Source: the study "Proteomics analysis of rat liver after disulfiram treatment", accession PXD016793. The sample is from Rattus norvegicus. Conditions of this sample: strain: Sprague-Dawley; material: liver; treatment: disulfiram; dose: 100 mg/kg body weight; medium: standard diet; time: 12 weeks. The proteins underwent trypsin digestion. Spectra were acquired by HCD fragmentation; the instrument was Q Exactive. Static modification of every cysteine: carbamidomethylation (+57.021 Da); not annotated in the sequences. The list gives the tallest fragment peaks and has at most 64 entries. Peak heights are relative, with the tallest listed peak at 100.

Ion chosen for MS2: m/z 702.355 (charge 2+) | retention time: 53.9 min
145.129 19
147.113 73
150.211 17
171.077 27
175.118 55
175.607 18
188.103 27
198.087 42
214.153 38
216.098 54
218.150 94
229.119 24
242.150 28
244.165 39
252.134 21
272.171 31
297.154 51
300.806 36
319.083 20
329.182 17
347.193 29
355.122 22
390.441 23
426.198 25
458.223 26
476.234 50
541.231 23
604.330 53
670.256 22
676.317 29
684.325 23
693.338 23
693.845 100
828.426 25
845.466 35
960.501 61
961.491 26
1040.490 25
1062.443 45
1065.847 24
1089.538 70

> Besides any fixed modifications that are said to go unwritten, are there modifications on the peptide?
Modifications to report: none.

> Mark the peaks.
y1 +K (147.11); y2 +A (218.15); y3 +E (347.19); y4 +E (476.23); y5 +K (604.33); y7 +QI (845.47); y8 +D (960.50); y9 +E (1089.54); b2 +QS (216.10); y3-H2O (329.18); y4-H2O (458.22); b2-H2O (198.09); b3-H2O (297.15); b4-H2O (426.20); b5-H2O (541.23); b9-NH3 (1040.49); a2 (188.10); precursor-H2O++ (693.34); precursor-NH3++ (693.85); int. QI-CO (214.15); int. VE (229.12); int. QI (242.15)

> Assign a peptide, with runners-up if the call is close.
QSVEDQIKEEAK
Match probability: 0.99

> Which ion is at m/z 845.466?
The ion at m/z 845.466 is y7, corresponding to the last 7 residues (QIKEEAK), charge 1+.

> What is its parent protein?
Cytochrome P450 2B3 (Cyp2b3, P13107), residues 140 to 151.

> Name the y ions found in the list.
y1, y2, y3, y4, y5, y7, y8 and y9.